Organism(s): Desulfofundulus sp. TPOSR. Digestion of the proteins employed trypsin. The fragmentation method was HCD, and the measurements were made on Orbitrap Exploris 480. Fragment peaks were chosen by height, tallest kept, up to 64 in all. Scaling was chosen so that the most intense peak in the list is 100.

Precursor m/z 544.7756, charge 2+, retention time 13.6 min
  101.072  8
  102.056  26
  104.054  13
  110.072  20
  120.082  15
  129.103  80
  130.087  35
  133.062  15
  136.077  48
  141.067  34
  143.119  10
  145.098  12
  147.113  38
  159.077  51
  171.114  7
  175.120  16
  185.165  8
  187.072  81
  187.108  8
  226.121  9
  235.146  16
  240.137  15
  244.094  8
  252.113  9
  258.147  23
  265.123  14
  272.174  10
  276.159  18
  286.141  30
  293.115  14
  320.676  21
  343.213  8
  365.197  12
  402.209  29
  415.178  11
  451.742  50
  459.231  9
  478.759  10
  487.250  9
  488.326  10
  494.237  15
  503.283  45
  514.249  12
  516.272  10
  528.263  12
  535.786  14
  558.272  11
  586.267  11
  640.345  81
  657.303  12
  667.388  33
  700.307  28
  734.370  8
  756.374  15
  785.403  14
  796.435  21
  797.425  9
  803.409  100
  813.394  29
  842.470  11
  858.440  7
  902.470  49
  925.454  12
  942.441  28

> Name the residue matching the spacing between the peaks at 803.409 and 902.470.
The peaks are 99.061 apart, matching valine (V) with residue mass 99.068.

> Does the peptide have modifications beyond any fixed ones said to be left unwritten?
No, nothing to report.

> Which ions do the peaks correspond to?
y(1) at 147.113, y(2) at 276.159, y(4) at 503.283, y(5) at 640.345, y(5)++ at 320.676, y(6) at 803.409, y(6)++ at 402.209, y(7) at 902.470, y(7)++ at 451.742, y(8)++ at 516.272, b(2) at 187.072, b(3) at 286.141, b(5) at 586.267, b(6) at 700.307, b(7) at 813.394, b(8) at 942.441, y(1)-H2O at 129.103, y(1)-NH3 at 130.087, y(6)-H2O at 785.403, a(2) at 159.077, a(3) at 258.147, a(5) at 558.272, internal HNI at 365.197, internal HNIE at 494.237, internal YHNI at 528.263, E immonium at 102.056, H immonium at 110.072, Y immonium at 136.077

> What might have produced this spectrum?
1. GEVYHNIEK - 99%

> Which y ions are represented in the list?
y1, y2, y4, y5, y6, y7 and y8.

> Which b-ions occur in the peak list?
b2, b3, b5, b6, b7 and b8.

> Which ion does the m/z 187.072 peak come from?
The peak at m/z 187.072 comes from b(2), that is, the first 2 residues (GE), charge 1+.

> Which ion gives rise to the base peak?
That's y(6) at m/z 803.409, in other words the last 6 residues (YHNIEK), charge 1+.